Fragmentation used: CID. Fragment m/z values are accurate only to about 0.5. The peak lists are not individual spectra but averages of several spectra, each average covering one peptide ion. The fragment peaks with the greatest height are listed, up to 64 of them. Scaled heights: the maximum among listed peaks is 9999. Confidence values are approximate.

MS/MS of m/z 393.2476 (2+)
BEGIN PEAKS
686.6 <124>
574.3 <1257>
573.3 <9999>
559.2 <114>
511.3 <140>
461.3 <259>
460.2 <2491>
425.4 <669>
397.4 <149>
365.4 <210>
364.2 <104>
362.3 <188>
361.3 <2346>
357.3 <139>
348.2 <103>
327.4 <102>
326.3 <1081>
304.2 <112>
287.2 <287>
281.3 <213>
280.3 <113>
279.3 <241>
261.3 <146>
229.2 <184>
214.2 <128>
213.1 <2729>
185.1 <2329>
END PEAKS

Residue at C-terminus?
Arginine, symbol R.

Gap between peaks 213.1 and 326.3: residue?
Spacing 113.2 -> leucine or isoleucine (L/I), residue mass 113.1.

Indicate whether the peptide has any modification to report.
Negative.

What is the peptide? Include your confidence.
VILVGER
Estimated confidence: 0.99

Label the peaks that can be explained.
361.3,y3
460.2,y4
573.3,y5
213.1,b2
326.3,b3
425.4,b4
185.1,a2
362.3,y3 13C
461.3,y4 13C
574.3,y5 13C

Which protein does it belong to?
Putative Lon protease homolog (ycbZ, P75867), residues 204 to 210.

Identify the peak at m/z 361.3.
m/z 361.3 is assigned as y3, that is, the last 3 residues (GER), charge 1+.

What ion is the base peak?
Assignment for m/z 573.3: y5, i.e. the last 5 residues (LVGER), charge 1+.